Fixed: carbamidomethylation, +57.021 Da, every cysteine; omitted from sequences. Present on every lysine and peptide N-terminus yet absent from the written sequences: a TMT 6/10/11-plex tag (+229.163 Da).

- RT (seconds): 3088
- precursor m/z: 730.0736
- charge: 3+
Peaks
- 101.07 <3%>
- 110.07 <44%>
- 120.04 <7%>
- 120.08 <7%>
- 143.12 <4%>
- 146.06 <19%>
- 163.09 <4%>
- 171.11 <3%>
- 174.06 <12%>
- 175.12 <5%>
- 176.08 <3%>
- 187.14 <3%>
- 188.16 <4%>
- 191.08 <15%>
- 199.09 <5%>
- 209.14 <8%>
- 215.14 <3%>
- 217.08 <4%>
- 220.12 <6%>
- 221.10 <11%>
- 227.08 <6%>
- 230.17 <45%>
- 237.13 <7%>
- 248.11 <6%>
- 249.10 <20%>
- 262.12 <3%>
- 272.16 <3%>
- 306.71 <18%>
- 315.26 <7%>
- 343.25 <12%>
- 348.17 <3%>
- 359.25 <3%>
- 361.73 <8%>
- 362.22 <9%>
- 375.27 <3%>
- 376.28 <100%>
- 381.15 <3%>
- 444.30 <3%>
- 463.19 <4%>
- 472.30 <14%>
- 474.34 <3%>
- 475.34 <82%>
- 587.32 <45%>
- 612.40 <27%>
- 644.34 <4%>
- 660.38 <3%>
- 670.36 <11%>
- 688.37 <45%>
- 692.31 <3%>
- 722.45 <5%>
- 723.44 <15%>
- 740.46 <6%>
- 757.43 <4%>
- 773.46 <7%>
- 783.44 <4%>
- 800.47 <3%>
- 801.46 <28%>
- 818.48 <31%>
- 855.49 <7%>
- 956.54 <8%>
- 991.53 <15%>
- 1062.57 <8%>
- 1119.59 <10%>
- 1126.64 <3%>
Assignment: LEDTLW[Trp->Kynurenin]AGLTDQHVK 90%
PTMs: oxidation to kynurenine on W6; Formula: C92[13C]8H160N22[15N]2O30; Theoretical neutral mass: 2187.1941 Da; Precursor error: +2.2 ppm; Intensity explained: 76%; Backbone bonds with an ion: 14 of 14; Taxon: Mus musculus; Stretches of unproven order: none
Fragment ions:
101.07 → Imm-Q
110.07 → Imm-H
143.12 → internal-GL-28
171.11 → internal-GL
187.14 → internal-TL-28
209.14 → internal-HV-28
215.14 → internal-TL
217.08 → internal-DT
230.17 → cleaved tag
237.13 → internal-HV
262.12 → internal-W[Trp->Kynurenin]A
272.16 → internal-GLT
306.71 → y3^2
315.26 → a1
343.25 → b1
359.25 → y1-17
362.22 → y4-17^2
376.28 → y1
381.15 → internal-DQH
444.30 → a2
472.30 → b2
475.34 → y2
587.32 → b3
612.40 → y3
660.38 → a4
670.36 → b4-18
688.37 → b4
722.45 → y4-18
723.44 → y4-17
740.46 → y4
773.46 → a5
783.44 → b5-18
801.46 → b5
855.49 → y5
956.54 → y6
991.53 → b6
1062.57 → b7
1119.59 → b8
1126.64 → y8

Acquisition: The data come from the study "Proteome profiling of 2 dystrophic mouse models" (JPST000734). The sample is from Mus musculus. Experimental condition: strain: C57BL/6 background; material: tibialis anterior muscle; health: mixed: healthy and Duchenne muscular dystrophy models; multiplexed genotypes: wild type, mdx, mdx52 (3 mice each); fraction: IEF fraction 45. The peptides come from proteins digested with trypsin. MS/MS on Q Exactive, fragmentation by HCD.